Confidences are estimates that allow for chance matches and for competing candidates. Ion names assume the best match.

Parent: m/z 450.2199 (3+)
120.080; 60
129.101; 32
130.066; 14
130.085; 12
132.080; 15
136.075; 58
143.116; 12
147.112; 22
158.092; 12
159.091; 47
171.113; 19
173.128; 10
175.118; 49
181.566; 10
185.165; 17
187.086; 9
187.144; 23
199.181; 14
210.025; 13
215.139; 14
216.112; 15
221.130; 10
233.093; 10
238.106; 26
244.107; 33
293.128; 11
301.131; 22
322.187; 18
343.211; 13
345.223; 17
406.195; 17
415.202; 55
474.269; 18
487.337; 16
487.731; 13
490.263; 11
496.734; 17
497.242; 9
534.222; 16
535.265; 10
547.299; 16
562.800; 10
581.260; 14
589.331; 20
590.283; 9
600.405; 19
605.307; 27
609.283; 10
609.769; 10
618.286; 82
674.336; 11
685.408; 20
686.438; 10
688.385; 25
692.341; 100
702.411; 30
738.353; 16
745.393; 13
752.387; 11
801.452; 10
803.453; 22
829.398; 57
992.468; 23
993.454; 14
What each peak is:
175.118 → y1 +R
345.223 → y3 +AV
474.269 → y4 +E
605.307 → y5 +M
692.341 → y6 +S
829.398 → y7 +H
415.202 → y7 2+
992.468 → y8 +Y
496.734 → y8 2+
618.286 → y10 2+ +GW
171.113 → b2 +LG
158.092 → y1-NH3
674.336 → y6-H2O
406.195 → y7-H2O 2+
487.731 → y8-H2O 2+
581.260 → y9-NH3 2+
609.283 → y10-H2O 2+
609.769 → y10-NH3 2+
143.116 → a2
216.112 → internal GW-CO
244.107 → internal GW
301.131 → internal YH
136.075 → immonium Y
159.091 → immonium W
Assignment: LGWYHSMEAVR - firm, 99%
Modified residues: none | Formula: C61H89N17O16S | Theoretical neutral mass: 1347.6394 Da | Protein match: Matrix metalloproteinase-15 (MMP15, P51511) | Location: 155-165 | Neutral mass: 1347.638 Da

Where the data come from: The origin of the sample is Homo sapiens. Protein digestion was performed with trypsin. Acquisition details: instrument Orbitrap Eclipse, fragmentation HCD.